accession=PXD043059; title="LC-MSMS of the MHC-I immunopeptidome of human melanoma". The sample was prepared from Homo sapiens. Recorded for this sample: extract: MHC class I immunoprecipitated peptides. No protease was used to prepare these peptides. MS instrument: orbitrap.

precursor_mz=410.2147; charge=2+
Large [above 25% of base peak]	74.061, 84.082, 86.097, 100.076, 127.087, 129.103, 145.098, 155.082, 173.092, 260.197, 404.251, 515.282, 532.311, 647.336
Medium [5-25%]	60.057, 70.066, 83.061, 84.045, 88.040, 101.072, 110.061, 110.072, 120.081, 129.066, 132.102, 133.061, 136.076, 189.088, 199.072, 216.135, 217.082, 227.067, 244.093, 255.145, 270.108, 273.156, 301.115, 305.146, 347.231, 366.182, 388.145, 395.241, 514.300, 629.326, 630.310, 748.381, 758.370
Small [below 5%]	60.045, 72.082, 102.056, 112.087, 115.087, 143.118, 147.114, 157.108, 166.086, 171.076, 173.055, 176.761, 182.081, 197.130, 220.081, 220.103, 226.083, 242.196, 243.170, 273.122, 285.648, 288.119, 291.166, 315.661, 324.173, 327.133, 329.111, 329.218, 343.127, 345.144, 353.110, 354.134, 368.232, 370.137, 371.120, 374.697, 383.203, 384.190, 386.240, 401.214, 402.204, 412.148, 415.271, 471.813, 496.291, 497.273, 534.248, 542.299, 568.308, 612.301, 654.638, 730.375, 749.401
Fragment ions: immonium S (60.045) | immonium T (74.061) | immonium Q-NH3 (84.045) | immonium K-NH3 (84.082) | immonium L/I (86.097) | immonium D (88.040) | immonium Q (101.072) | y_1 (132.102) | a_2 (145.098) | b_2-H2O (155.082) | b_2 (173.092) | int TD-CO (189.088) | int TD-H2O (199.072) | int SK (216.135) | int TD (217.082) | y_2-NH3 (243.170) | int DQ (244.093) | int GSK-H2O (255.145) | y_2 (260.197) | b_3-H2O (270.108) | int QGS (273.122) | int GSK (273.156) | b_3 (288.119) | int DQG (301.115) | y_6-NH3++ (315.661) | y_6++ (324.173) | int TDQ-H2O (327.133) | y_3-H2O (329.218) | int TDQ (345.144) | y_3 (347.231) | y_7-NH3++ (366.182) | y_7++ (374.697) | y_4-H2O (386.240) | int DQGS (388.145) | parent-H2O++ (401.214) | y_4 (404.251) | y_5-H2O (514.300) | y_5-NH3 (515.282) | y_5 (532.311) | y_6-H2O (629.326) | y_6-NH3 (630.310) | y_6 (647.336) | y_7-H2O (730.375) | y_7 (748.381)
Possible identities:
  ATDQGSKL	0.99
Modified residues: none; Calculated monoisotopic mass: 818.4134 Da; Error: +1.8 ppm; Matched intensity: 66%; Backbone bonds with an ion: 7 of 7; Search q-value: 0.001; Protein match: Ragulator complex protein LAMTOR3 (LAMTOR3, Q9UHA4); Taxon: Homo sapiens; Neutral mass: 818.415 Da; Residues the ladder does not order: none